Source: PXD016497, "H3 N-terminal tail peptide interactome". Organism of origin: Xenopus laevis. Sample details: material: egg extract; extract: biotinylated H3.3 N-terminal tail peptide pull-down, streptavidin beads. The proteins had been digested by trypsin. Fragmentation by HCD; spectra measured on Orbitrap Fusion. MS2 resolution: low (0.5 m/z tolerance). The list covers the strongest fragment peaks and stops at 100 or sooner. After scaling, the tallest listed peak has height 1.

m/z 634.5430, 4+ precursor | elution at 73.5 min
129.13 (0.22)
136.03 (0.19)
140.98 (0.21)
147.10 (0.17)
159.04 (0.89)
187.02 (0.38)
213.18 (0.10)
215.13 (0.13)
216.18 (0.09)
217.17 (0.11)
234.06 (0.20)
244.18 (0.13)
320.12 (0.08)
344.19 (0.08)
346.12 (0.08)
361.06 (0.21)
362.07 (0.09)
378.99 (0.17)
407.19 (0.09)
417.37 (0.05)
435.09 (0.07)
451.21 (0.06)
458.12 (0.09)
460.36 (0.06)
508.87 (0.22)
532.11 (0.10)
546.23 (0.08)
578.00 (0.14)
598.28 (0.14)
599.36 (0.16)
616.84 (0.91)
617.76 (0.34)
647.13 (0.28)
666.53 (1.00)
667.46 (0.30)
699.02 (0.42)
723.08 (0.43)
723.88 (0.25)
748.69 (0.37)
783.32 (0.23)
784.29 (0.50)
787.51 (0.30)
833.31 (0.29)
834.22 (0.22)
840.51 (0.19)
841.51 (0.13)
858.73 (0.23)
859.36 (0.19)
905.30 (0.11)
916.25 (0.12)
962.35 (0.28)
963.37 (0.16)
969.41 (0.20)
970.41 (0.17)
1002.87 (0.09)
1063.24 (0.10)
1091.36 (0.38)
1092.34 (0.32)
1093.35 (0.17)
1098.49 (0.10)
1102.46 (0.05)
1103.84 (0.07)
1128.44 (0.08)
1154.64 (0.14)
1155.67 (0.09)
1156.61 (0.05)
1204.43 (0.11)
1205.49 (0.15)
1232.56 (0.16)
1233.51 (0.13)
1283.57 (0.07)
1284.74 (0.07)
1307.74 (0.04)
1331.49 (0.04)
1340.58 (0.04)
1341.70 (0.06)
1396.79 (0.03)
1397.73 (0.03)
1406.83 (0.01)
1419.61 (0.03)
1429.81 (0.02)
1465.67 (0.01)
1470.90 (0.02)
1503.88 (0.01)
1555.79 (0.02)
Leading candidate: SVDRMEDEELVSEFRTFCQSK
Estimated probability: 99%
Calculated monoisotopic mass: 2534.1417 Da | Mass error: +0.5 ppm | Intensity explained: 46% | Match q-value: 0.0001 | From protein: acetyl-CoA carboxylase (LOC108715603, A0A1L8HZX3) | Observed mass: 2534.143 Da | Residues the ladder does not order: S1-V2, D3-R4, M5-D7, S12-E13, R15-Q19
Ion assignments: y1-H2O (129.13) | y1 (147.10) | a2 (159.04) | b2 (187.02) | y2-NH3 (217.17) | y2 (234.06) | y3-H2O (344.19) | b7++ (417.37) | y7++ (435.09) | b4 (458.12) | y8++ (508.87) | b9++ (546.23) | y10++ (616.84) | y11++ (666.53) | y12++ (723.08) | y13++ (787.51) | b7 (833.31) | b8 or b16++ (962.35) | b9 (1091.36) | b9 isotope (1092.34) | y9-NH3 (1128.44) | b10 (1204.43) | y10 (1232.56) | y10 isotope (1233.51) | y11 (1331.49) | y13-H2O (1555.79)